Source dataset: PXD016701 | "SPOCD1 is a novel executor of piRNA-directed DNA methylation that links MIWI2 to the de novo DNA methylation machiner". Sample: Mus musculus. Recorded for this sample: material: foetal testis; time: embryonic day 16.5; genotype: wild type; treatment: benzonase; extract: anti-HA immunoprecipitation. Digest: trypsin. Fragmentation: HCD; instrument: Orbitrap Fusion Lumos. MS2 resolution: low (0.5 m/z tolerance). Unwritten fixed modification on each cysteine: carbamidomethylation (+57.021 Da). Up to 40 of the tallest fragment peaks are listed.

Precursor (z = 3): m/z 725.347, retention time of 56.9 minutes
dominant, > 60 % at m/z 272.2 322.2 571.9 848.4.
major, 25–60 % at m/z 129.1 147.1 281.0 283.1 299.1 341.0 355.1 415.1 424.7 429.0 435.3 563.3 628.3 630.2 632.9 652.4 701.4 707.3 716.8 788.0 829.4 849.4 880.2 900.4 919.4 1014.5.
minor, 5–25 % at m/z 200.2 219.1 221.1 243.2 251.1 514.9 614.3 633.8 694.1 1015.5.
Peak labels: y2+ +TV at 219.1, y8+ at 848.4, y8++ at 424.7, y9+ +A at 919.4, b2+ +LE at 243.2, b7+ at 829.4, b7++ at 415.1, b8+ +A at 900.4, b9++ +Q at 514.9, b10++ +N at 571.9, b11++ +L at 628.3, y8+ iso1 at 849.4
Top hit: LEEREGDAQNLAPDDSSKTV (90%)
Molecular formula: C88H144N26O38; Theoretical neutral mass: 2173.0135 Da; Share of listed intensity explained: 32%; Bonds covered: 8 of 19; Protein match: Chromatin assembly factor 1 subunit B (Chaf1b, Q9D0N7); Species: Mus musculus; Measured neutral mass: 2173.019 Da; Order not shown by the fragments: L1-E2, E3-D7, P13-K18, T19-V20